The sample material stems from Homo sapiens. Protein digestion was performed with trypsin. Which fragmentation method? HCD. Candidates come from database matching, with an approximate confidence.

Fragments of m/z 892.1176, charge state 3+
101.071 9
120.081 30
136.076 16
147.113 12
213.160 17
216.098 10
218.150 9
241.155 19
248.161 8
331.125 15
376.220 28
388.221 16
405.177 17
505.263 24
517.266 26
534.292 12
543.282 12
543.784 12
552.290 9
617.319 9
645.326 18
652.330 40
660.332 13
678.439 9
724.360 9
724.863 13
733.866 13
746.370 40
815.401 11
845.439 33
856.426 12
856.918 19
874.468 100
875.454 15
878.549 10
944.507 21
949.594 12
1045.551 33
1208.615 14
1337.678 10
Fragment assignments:
| m/z | ion |
|---|---|
| 147.113 | y_1 +K |
| 218.150 | y_2 +A |
| 746.370 | y_7 |
| 845.439 | y_8 +V |
| 944.507 | y_9 +V |
| 1045.551 | y_10 +T |
| 1208.615 | y_11 +Y |
| 1337.678 | b_12 |
| 733.866 | b_13^2 +Q(deam) |
| 815.401 | b_14^2 +Y |
| 660.332 | y_12-H2O^2 |
| 724.863 | b_13-H2O^2 |
| 856.918 | b_15-H2O^2 |
| 120.081 | F immonium |
| 136.076 | Y immonium |
Top candidate: PIHHFLGISTFSQ(deam)YTVVDENAVAK
Est. probability: 90%
Other candidates: none found
Mods: deamidation on Q13 | Calculated monoisotopic mass: 2673.3439 Da | Precursor mass error: -4.8 ppm | Intensity explained: 38% | Cleavages seen: 8 of 23 | From protein: Alcohol dehydrogenase 1A (ADH1A, P07327) | Position in protein: 137-160 | Species: Homo sapiens | Neutral mass: 2673.331 Da